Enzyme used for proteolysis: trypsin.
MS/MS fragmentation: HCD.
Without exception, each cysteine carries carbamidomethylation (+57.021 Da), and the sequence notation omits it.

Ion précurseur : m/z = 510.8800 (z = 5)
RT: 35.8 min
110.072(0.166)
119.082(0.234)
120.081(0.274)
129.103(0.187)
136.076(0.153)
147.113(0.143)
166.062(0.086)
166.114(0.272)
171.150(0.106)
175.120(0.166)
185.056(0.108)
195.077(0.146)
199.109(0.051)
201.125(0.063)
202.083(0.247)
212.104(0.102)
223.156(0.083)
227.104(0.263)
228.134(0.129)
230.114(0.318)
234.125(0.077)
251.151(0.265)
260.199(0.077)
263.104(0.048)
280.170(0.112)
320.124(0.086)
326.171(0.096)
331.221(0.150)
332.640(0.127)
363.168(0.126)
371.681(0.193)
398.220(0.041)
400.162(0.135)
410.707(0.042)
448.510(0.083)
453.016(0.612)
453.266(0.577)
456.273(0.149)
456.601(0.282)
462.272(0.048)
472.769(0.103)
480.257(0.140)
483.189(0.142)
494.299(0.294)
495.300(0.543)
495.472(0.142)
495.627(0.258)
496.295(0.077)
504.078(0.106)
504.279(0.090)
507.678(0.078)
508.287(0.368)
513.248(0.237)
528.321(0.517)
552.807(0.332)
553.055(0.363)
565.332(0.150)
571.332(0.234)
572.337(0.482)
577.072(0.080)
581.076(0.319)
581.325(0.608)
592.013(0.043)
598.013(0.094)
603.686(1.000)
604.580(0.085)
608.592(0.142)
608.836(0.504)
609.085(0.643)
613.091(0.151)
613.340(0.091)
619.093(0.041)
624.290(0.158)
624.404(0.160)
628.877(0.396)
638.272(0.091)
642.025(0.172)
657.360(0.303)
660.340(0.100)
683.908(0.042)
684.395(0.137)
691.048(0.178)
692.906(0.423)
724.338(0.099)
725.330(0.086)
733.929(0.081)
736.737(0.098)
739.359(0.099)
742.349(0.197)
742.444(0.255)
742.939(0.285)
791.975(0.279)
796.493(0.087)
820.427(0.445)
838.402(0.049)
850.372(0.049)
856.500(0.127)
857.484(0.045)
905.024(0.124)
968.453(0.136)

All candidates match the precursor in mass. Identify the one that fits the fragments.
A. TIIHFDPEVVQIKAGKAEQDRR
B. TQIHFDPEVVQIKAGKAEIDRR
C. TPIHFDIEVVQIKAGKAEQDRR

B fits best. Matching the b and y ions to the spectrum gives 4 for A, 26 for B and 5 for C.

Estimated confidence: strong
Marked peaks: [(175.120, "y1 +R"), (331.221, "y2 +R"), (166.114, "y2 2+"), (280.170, "y4 2+ +ID"), (472.769, "y8 2+"), (508.287, "y9 2+ +A"), (572.337, "y10 2+ +K"), (628.877, "y11 2+ +I"), (692.906, "y12 2+ +Q"), (462.272, "y12 3+"), (742.444, "y13 2+ +V"), (495.300, "y13 3+"), (791.975, "y14 2+ +V"), (528.321, "y14 3+"), (856.500, "y15 2+ +E"), (571.332, "y15 3+"), (905.024, "y16 2+ +P"), (603.686, "y16 3+"), (642.025, "y17 3+ +D"), (691.048, "y18 3+ +F"), (736.737, "y19 3+ +H"), (230.114, "b2 +TQ"), (480.257, "b4 +IH"), (742.349, "b6 +FD"), (371.681, "b6 2+"), (968.453, "b8 +PE"), (683.908, "y12-H2O 2+"), (684.395, "y12-NH3 2+"), (733.929, "y13-NH3 2+"), (212.104, "b2-H2O"), (326.171, "b3-NH3"), (724.338, "b6-H2O"), (725.330, "b6-NH3"), (363.168, "b6-NH3 2+"), (199.109, "int. PE-CO"), (223.156, "int. IH-CO"), (227.104, "int. PE"), (228.134, "int. VQ"), (251.151, "int. IH"), (263.104, "int. FD"), (398.220, "int. IHF"), (400.162, "int. HFD"), (513.248, "int. IHFD"), (110.072, "Imm-H"), (120.081, "Imm-F"), (742.939, "y13 2+ isotope")]